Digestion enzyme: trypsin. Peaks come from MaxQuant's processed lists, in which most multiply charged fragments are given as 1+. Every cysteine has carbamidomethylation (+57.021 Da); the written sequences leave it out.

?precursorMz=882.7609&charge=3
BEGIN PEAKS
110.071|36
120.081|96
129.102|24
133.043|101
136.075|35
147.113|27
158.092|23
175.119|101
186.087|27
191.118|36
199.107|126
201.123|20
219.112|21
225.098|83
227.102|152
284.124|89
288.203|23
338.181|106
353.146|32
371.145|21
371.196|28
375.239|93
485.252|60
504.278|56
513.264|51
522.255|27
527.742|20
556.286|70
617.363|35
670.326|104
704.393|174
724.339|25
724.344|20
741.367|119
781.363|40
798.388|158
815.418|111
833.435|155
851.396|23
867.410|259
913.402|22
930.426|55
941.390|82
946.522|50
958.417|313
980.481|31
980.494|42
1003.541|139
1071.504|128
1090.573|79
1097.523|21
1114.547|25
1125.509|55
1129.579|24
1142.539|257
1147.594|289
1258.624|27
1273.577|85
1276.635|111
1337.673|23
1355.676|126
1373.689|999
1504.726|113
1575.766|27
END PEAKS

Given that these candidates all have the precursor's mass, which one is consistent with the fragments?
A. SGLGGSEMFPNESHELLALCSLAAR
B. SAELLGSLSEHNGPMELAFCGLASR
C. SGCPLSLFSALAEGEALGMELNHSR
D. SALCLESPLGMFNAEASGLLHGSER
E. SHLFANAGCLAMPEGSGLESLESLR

Choice E, SHLFANAGCLAMPEGSGLESLESLR. Ion types: b and y; matched: 1 for A, 1 for B, 1 for C, 1 for D and 26 for E.

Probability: 99%
Fragment ions:
m/z 110.071: imm(H)
m/z 120.081: imm(F)
m/z 133.043: imm(C(cam))
m/z 158.092: y1-NH3
m/z 175.119: y1
m/z 186.087: internal-AN
m/z 191.118: internal-FA-CO
m/z 199.107: internal-PE-CO
m/z 201.123: internal-SL
m/z 219.112: internal-FA
m/z 225.098: b2
m/z 227.102: internal-PE
m/z 284.124: internal-PEG
m/z 288.203: y2
m/z 338.181: b3
m/z 375.239: y3
m/z 485.252: b4
m/z 504.278: y4
m/z 527.742: b10-NH3++
m/z 556.286: b5
m/z 617.363: y5
m/z 670.326: b6
m/z 704.393: y6
m/z 724.339: b7-NH3
m/z 741.367: b7
m/z 781.363: b8-NH3
m/z 798.388: b8
m/z 815.418: y7-H2O
m/z 833.435: y7
m/z 930.426: a9
m/z 941.390: b9-NH3
m/z 946.522: y8
m/z 958.417: b9
m/z 1003.541: y9
m/z 1071.504: b10
m/z 1090.573: y10
m/z 1114.547: a11
m/z 1125.509: b11-NH3
m/z 1129.579: y11-H2O
m/z 1142.539: b11
m/z 1147.594: y11
m/z 1258.624: y12-H2O
m/z 1273.577: b12
m/z 1276.635: y12
m/z 1355.676: y13-H2O
m/z 1373.689: y13
m/z 1504.726: y14
m/z 1575.766: y15